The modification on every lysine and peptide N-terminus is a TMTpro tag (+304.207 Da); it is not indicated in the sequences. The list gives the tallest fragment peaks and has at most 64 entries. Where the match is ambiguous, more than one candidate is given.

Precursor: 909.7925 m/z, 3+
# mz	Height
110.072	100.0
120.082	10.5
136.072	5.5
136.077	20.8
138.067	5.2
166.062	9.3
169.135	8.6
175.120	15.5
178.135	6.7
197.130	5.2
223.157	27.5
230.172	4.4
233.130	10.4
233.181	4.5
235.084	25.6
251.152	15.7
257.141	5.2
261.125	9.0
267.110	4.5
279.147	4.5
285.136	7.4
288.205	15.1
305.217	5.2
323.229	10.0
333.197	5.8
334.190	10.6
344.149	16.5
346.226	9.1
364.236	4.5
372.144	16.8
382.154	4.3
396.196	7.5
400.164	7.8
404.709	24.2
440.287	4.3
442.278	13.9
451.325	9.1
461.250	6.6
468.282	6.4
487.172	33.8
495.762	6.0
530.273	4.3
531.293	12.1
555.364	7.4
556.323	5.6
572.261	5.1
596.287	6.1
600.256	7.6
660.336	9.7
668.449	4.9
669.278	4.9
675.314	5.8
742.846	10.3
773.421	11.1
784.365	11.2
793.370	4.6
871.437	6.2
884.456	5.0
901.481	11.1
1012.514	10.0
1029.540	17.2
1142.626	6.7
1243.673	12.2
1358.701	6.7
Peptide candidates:
* HNHDLSSYQ(-17.03)DTIQQLENELR (0.70)
Neutral mass: 2726.356 Da
Ion assignments: 110.072 Imm-H, 404.709 b4++, 136.077 Imm-Y, 1029.540 y8, 175.120 y1, 288.205 y2, 442.278 b1, 1243.673 y10, 531.293 y4, 784.365 b11-H2O++, 901.481 y7, 773.421 y6, 742.846 b10++, 1012.514 y8-NH3, 660.336 y5, 396.196 b4-NH3++, 1142.626 y9, 1358.701 y11, 461.250 b5++, 495.762 b6-H2O++, 556.323 b2, 305.217 cleaved tag, 257.141 y4-H2O++, 884.456 y7-NH3, 793.370 b11++

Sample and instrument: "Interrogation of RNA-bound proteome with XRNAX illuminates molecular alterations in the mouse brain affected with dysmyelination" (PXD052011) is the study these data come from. Sample source (organism): Mus musculus. The digest was prepared with trypsin. Acquisition: HCD on Q Exactive HF-X.